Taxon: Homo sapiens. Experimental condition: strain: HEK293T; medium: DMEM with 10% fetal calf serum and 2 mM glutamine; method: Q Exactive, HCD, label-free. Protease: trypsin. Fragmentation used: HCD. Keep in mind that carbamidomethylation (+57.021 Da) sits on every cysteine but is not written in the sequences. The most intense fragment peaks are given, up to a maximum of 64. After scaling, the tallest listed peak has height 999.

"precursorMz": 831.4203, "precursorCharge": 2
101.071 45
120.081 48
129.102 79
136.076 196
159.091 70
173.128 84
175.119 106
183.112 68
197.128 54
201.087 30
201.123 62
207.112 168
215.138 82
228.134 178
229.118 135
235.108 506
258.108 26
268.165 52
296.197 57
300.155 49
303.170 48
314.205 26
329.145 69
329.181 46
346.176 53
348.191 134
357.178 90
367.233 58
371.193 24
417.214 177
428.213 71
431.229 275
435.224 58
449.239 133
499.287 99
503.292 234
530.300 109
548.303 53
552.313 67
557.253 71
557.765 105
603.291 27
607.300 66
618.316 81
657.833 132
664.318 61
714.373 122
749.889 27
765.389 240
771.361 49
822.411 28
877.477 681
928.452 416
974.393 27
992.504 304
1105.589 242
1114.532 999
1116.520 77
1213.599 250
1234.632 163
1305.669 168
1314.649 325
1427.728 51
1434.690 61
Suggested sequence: YAITVWYFDAKER
Assignment confidence: 0.99
Calculated monoisotopic mass: 1660.8249 Da | Explained intensity: 62% | Bonds covered: 10 of 12 | Protein's organism: Homo sapiens | Neutral mass: 1660.826 Da | Residues whose order the peaks leave open: A10-E12
Marked peaks: 1114.532 = y8, 235.108 = b2, 928.452 = y7, 1314.649 = y10, 431.229 = b4-H2O, 1213.599 = y9, 765.389 = y6, 503.292 = y4, 136.076 = Y immonium, 207.112 = a2, 348.191 = b3, 449.239 = b4, 657.833 = y10^2+, 714.373 = y11^2+, 530.300 = b5-H2O, 175.119 = y1, 557.765 = y8^2+, 173.128 = TV-CO internal, 215.138 = IT internal, 618.316 = y5, 159.091 = W immonium, 183.112 = TV-H2O internal, 607.300 = y9^2+, 201.123 = TV internal, 296.197 = ITV-H2O internal, 197.128 = IT-H2O internal, 548.303 = b5, 1427.728 = y11, 120.081 = F immonium, 329.181 = AKE internal, 822.411 = precursor-H2O^2+, 749.889 = y12^2+, 314.205 = ITV internal